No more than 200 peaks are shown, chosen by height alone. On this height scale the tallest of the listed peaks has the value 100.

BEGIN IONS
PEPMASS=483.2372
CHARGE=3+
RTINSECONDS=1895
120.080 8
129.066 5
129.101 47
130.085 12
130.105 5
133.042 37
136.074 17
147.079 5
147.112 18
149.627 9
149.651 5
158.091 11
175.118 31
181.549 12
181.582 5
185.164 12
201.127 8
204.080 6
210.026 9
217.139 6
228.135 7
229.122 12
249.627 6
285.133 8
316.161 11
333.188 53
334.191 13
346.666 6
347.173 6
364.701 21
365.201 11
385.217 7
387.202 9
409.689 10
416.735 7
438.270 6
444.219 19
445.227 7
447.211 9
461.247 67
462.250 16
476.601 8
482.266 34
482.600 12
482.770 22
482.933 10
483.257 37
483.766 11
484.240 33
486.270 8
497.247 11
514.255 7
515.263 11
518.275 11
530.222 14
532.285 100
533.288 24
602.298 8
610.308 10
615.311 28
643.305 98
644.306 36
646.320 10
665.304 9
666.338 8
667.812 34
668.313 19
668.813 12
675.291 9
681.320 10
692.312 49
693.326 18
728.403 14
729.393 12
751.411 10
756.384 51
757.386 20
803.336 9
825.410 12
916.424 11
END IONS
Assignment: IDREELC(cam)AQSAR, moderate, 80%; or IDREEIC(cam)AQSAR, very low, 15%
Annotated peaks (best match): immonium C(cam) = 133.042; y1-NH3 = 158.091; y1 = 175.118; a2 = 201.127; b2 = 229.122; y3-NH3 = 316.161; y3 = 333.188; y3 13C = 334.191; y6++ = 346.666; b3 = 385.217; y4-NH3 = 444.219; y4-NH3 13C = 445.227; y4 = 461.247; y4 13C = 462.250; a4 = 486.270; b4 = 514.255; y5-NH3 = 515.263; internal-DREE = 530.222; y5 = 532.285; y5 13C = 533.288; y10++ = 610.308; a5 = 615.311; b5 = 643.305; b5 13C = 644.306; y11++ = 667.812; y11++ 13C = 668.313; y11++ 13C2 = 668.813; y6-NH3 = 675.291; y6 = 692.312; b6 = 756.384; b6 13C = 757.386; b7 = 916.424

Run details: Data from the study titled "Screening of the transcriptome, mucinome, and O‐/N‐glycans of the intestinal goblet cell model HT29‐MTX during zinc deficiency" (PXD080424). The sample material stems from Homo sapiens. For digestion, trypsin was used. Recorded with HCD fragmentation (instrument: Orbitrap Eclipse).